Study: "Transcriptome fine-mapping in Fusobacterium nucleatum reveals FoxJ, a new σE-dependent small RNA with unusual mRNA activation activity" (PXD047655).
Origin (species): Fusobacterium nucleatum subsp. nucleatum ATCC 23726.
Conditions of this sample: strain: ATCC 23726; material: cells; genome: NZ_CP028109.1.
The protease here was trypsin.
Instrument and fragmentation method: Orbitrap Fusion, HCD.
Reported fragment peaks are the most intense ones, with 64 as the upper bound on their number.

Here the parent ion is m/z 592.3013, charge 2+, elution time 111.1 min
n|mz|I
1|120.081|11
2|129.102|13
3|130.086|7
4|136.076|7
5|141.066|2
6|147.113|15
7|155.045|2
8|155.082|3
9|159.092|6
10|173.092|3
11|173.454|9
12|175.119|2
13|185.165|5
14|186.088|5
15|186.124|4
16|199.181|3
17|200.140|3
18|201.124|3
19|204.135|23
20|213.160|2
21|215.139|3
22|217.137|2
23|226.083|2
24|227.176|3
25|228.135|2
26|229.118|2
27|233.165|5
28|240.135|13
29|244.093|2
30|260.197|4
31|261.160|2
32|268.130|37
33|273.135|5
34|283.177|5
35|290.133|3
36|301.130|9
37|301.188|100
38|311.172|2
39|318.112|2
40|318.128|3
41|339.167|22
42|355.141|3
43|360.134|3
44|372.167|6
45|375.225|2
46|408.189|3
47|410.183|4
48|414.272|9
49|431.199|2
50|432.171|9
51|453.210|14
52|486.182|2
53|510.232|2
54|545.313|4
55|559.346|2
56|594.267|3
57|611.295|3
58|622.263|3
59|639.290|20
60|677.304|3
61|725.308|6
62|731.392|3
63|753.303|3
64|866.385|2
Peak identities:
- 129.102: y1-H2O
- 130.086: y1-NH3
- 147.113: y1
- 155.045: b2
- 155.082: int. PG
- 159.092: imm(W)
- 186.088: int. AN
- 186.124: y2-H2O
- 204.135: y2
- 240.135: a3
- 268.130: b3
- 273.135: int. NW-CO
- 283.177: y3-H2O
- 290.133: int. WM-CO
- 301.130: int. NW
- 301.188: y3
- 311.172: a4
- 318.128: int. WM
- 339.167: b4
- 372.167: int. ANW
- 414.272: y4
- 432.171: int. NWM
- 453.210: b5
- 545.313: y5
- 611.295: a6
- 622.263: b6-NH3
- 639.290: b6
- 731.392: y6
- 753.303: b7-NH3
- 866.385: b8-NH3
Sequences that fit: {"GN(-nh3)LANWMIPGK": "70%"}
Measured neutral mass: 1182.588 Da